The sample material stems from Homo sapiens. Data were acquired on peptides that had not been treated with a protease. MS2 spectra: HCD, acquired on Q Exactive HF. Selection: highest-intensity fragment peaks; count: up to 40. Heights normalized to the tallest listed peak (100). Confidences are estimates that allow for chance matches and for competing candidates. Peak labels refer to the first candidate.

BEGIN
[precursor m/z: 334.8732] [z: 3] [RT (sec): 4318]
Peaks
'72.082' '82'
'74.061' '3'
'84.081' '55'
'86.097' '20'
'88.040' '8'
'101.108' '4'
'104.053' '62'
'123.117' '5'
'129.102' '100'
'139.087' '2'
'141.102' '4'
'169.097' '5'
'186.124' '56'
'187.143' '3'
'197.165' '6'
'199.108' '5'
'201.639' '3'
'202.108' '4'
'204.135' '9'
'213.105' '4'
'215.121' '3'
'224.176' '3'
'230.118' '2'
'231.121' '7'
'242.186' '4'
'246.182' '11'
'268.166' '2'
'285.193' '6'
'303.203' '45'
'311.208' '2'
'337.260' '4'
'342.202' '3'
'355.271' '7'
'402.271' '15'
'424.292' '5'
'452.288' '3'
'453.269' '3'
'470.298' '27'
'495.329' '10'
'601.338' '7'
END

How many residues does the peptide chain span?
The peptide has 9 residues.

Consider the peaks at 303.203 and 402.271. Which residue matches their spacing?
With a residue mass of 99.068, valine (V) matches the gap of 99.068.

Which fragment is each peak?
y2 246.182, y3 303.203, y4 402.271, y4++ 201.639, b2 242.186, b3 355.271, b4 470.298, b5 601.338, y3-H2O 285.193, b2-H2O 224.176, b3-H2O 337.260, b4-H2O 452.288, b4-NH3 453.269, a1 101.108, int GK 186.124, int LLD 342.202, Imm-V 72.082, Imm-K-NH3 84.081, Imm-L/I 86.097, Imm-D 88.040, Imm-M 104.053

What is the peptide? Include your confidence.
KLLDMVGKV - 0.99

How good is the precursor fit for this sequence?
The calculated m/z comes out at 334.8721, for an error of +3.4 ppm.